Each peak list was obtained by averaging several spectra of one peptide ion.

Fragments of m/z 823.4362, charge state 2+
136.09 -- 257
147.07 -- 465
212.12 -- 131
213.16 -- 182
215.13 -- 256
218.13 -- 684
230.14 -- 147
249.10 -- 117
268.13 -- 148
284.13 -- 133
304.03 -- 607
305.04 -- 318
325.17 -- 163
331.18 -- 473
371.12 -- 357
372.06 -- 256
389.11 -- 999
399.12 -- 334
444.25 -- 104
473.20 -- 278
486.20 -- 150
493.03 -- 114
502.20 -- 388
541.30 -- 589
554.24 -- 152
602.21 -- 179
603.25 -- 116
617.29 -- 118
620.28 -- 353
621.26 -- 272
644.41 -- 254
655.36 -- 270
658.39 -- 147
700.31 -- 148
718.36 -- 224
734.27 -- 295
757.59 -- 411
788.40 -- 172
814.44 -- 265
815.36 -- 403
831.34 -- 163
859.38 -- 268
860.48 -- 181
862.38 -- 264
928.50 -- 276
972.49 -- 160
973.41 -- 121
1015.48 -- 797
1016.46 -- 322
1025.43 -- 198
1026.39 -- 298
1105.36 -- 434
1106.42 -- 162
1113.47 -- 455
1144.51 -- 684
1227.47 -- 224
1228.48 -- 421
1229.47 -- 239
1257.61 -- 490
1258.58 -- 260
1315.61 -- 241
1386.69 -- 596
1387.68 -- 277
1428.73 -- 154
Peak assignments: 147.07 (y1 +K), 218.13 (y2 +A), 331.18 (y3 +I), 444.25 (y4 +I), 541.30 (y5 +P), 655.36 (y6 +N), 815.36 (y7 +C[Carbamidomethyl]), 928.50 (y8 +L), 1015.48 (y9 +S), 1144.51 (y10 +E), 1257.61 (y11 +L), 1386.69 (y12 +E), 389.11 (b3 +MKE), 502.20 (b4 +L), 718.36 (b6 +ES), 831.34 (b7 +L), 1105.36 (b9 +C[Carbamidomethyl]N), 1315.61 (b11 +PI), 658.39 (b11²⁺), 1428.73 (b12 +I), 371.12 (b3-H2O), 700.31 (b6-H2O), 814.44 (precursor-H2O²⁺), 1016.46 (y9 isotope), 1106.42 (b9 isotope), 1258.58 (y11 isotope), 1387.68 (y12 isotope)
ID: MKELESLC[Carbamidomethyl]NPIIAK
Estimated confidence: confident, 99%
Formula: C71H124N18O22S2; Calculated monoisotopic mass: 1644.8579 Da; Residues whose order the peaks leave open: M1-K2

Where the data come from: The sample under study is from Zea mays. The fragments were produced by HCD. The fragment scans are low resolution (about ±0.5 m/z).